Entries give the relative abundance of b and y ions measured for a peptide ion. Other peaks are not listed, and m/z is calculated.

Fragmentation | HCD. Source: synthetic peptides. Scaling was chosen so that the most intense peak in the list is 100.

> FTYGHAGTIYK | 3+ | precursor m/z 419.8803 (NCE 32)
1) (147.113, 89%) (y1)
2) (249.123, 21%) (b2)
3) (303.637, 3%) (b5++)
4) (310.176, 100%) (y2)
5) (395.216, 92%) (y7++)
6) (423.260, 10%) (y3)
7) (423.727, 65%) (y8++)
8) (505.259, 44%) (y9++)
9) (524.308, 5%) (y4)
10) (555.783, 22%) (y10++)
11) (581.329, 45%) (y5)
12) (652.366, 89%) (y6)
13) (789.425, 19%) (y7)
14) (835.373, 6%) (b8)
15) (846.447, 56%) (y8)
16) (1009.510, 4%) (y9)

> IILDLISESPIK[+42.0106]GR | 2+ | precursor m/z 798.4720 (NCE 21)
1) (175.119, 1%) (y1)
2) (227.175, 16%) (b2)
3) (232.140, 18%) (y2)
4) (340.259, 7%) (b3)
5) (402.246, 8%) (y3)
6) (455.286, 31%) (b4)
7) (568.370, 52%) (b5)
8) (571.332, 1%) (y10++)
9) (612.383, 41%) (y5)
10) (681.455, 39%) (b6)
11) (685.388, 15%) (y12++)
12) (699.415, 55%) (y6)
13) (741.930, 2%) (y13++)
14) (768.487, 9%) (b7)
15) (828.457, 26%) (y7)
16) (897.529, 14%) (b8)
17) (915.489, 100%) (y8)
18) (984.561, 12%) (b9)
19) (1028.573, 40%) (y9)
20) (1141.658, 9%) (y10)
21) (1194.698, 2%) (b11)
22) (1256.684, 12%) (y11)
23) (1364.804, 6%) (b12)
24) (1369.769, 9%) (y12)

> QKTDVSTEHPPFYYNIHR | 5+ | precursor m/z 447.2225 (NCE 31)
1) (156.593, 9%) (y2++)
2) (175.119, 53%) (y1)
3) (213.135, 6%) (y3++)
4) (237.121, 9%) (b4++)
5) (270.156, 6%) (y4++)
6) (312.178, 66%) (y2)
7) (351.688, 11%) (y5++)
8) (402.873, 15%) (y9+++)
9) (425.262, 43%) (y3)
10) (433.219, 13%) (y6++)
11) (448.560, 6%) (y10+++)
12) (473.235, 19%) (b4)
13) (506.754, 4%) (y7++)
14) (525.256, 6%) (y12+++)
15) (539.305, 100%) (y4)
16) (554.267, 11%) (y13+++)
17) (555.280, 47%) (y8++)
18) (562.273, 4%) (b10++)
19) (603.806, 87%) (y9++)
20) (672.336, 6%) (y10++)
21) (702.368, 68%) (y5)
22) (830.897, 4%) (y13++)
23) (865.432, 36%) (y6)
24) (1012.500, 13%) (y7)
25) (1109.553, 15%) (y8)
26) (1206.605, 11%) (y9)

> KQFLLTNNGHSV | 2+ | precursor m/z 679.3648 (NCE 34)
1) (118.086, 10%) (y1)
2) (205.118, 28%) (y2)
3) (257.161, 65%) (b2)
4) (342.177, 86%) (y3)
5) (399.199, 41%) (y4)
6) (404.229, 41%) (b3)
7) (508.780, 7%) (b9++)
8) (513.242, 34%) (y5)
9) (517.313, 38%) (b4)
10) (577.309, 28%) (b10++)
11) (615.317, 7%) (y11++)
12) (620.825, 31%) (b11++)
13) (627.284, 48%) (y6)
14) (630.397, 28%) (b5)
15) (728.332, 100%) (y7)
16) (731.445, 10%) (b6)
17) (841.416, 69%) (y8)
18) (845.488, 7%) (b7)
19) (954.500, 52%) (y9)
20) (959.531, 7%) (b8)
21) (1016.552, 38%) (b9)
22) (1101.569, 83%) (y10)
23) (1229.627, 14%) (y11)